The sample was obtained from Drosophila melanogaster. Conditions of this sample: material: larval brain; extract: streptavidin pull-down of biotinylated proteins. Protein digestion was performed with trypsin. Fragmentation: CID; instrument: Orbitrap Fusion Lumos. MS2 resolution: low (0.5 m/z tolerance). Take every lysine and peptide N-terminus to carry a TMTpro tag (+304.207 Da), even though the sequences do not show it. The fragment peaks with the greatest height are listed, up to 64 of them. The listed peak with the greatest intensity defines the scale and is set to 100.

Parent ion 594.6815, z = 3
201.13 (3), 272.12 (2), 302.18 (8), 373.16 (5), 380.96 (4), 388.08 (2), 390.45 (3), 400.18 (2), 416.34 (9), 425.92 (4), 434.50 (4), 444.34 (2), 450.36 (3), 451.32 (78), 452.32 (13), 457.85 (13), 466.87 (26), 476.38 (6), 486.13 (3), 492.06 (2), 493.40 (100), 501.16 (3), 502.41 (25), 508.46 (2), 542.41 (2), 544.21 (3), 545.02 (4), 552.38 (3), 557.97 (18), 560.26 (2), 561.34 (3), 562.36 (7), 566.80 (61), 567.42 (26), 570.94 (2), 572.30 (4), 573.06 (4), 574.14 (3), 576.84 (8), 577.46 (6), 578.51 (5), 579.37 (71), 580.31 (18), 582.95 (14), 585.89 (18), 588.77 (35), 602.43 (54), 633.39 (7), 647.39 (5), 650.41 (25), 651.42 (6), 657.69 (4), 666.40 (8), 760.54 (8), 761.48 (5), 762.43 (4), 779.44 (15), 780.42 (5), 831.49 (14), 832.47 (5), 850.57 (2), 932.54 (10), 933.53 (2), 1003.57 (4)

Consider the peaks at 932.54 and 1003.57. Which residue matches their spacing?
Measured gap 71.03 versus residue mass 71.04: a match to alanine (A).

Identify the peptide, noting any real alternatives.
{"EAAALATAEAQK": "99%"}

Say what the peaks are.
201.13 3 none
272.12 2 none
302.18 8 none
373.16 5 none
380.96 4 none
388.08 2 none
390.45 3 none
400.18 2 none
416.34 9 b(6)²⁺
425.92 4 none
434.50 4 none
444.34 2 none
450.36 3 none
451.32 78 y(1)
452.32 13 y(1)+i
457.85 13 b(7)-H2O²⁺
466.87 26 b(7)²⁺
476.38 6 y(6)²⁺
486.13 3 none
492.06 2 none
493.40 100 b(8)-H2O²⁺
501.16 3 none
502.41 25 b(8)²⁺
508.46 2 none
542.41 2 none
544.21 3 none
545.02 4 none
552.38 3 none
557.97 18 b(9)-H2O²⁺
560.26 2 none
561.34 3 y(2)-H2O
562.36 7 y(2)-NH3
566.80 61 b(9)²⁺
567.42 26 none
570.94 2 none
572.30 4 none
573.06 4 none
574.14 3 none
576.84 8 none
577.46 6 none
578.51 5 none
579.37 71 y(2)
580.31 18 y(2)+i
582.95 14 none
585.89 18 none
588.77 35 p-H2O³⁺
602.43 54 b(10)²⁺
633.39 7 y(3)-NH3
647.39 5 b(4)
650.41 25 y(3)
651.42 6 y(3)+i
657.69 4 none
666.40 8 none
760.54 8 b(5)
761.48 5 none
762.43 4 none
779.44 15 y(4)
780.42 5 y(4)+i
831.49 14 b(6)
832.47 5 none
850.57 2 y(5)
932.54 10 b(7)
933.53 2 none
1003.57 4 b(8)

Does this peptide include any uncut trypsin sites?
No missed cleavages.